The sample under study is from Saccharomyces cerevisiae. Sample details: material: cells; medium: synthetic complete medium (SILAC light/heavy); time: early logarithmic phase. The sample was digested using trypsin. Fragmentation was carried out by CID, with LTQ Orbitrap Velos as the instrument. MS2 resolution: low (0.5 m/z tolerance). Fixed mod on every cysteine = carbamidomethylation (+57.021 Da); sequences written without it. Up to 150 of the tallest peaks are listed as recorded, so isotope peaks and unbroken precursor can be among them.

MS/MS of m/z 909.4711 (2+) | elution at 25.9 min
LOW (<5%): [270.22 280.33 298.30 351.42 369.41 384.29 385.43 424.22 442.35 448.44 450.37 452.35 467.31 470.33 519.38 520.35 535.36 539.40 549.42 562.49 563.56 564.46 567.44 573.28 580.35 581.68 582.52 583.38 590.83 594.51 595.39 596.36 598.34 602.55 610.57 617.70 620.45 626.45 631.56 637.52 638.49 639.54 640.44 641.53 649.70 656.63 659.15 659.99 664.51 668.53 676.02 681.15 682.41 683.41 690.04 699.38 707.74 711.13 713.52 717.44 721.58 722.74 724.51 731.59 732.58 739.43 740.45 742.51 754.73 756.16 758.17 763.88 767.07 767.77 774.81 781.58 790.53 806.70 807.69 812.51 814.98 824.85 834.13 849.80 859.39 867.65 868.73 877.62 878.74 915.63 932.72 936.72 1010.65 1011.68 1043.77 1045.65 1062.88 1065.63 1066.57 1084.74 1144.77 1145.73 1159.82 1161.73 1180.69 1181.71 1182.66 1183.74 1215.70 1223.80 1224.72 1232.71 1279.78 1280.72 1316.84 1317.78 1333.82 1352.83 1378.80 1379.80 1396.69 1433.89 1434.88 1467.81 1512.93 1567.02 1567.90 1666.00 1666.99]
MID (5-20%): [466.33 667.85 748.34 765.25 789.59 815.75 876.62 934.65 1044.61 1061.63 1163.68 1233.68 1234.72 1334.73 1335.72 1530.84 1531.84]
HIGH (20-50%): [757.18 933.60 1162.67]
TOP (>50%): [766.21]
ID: TSVPVTATQGSGHEDVVK[Label:13C(6)] (99%)
Theoretical neutral mass: 1816.9262 Da
Explained intensity: 60%
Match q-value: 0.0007
Neutral mass: 1816.928 Da
Annotated peaks: y3 (351.42), y5 (595.39), y5 M+1 (596.36), b7-H2O (638.49), b7-H2O M+1 (639.54), y13++ or b14-H2O++ (667.85), y6 (732.58), b8-H2O (739.43), b8-H2O M+1 (740.45), y15-H2O++ (757.18), y15++ (766.21), y7 (789.59), y7 M+1 (790.53), y16++ (815.75), b9-H2O (867.65), b9-H2O M+1 (868.73), y8 (876.62), y8 M+1 (877.62), y9 (933.60), y9 M+1 (934.65), y10-NH3 (1044.61), y10-NH3 M+1 (1045.65), y10 (1061.63), y11 (1162.67), y11 M+1 (1163.68), b13 (1223.80), b13 M+1 (1224.72), y12 (1233.68), y12 M+1 (1234.72), y13 (1334.73), y15 (1530.84), y15 M+1 (1531.84)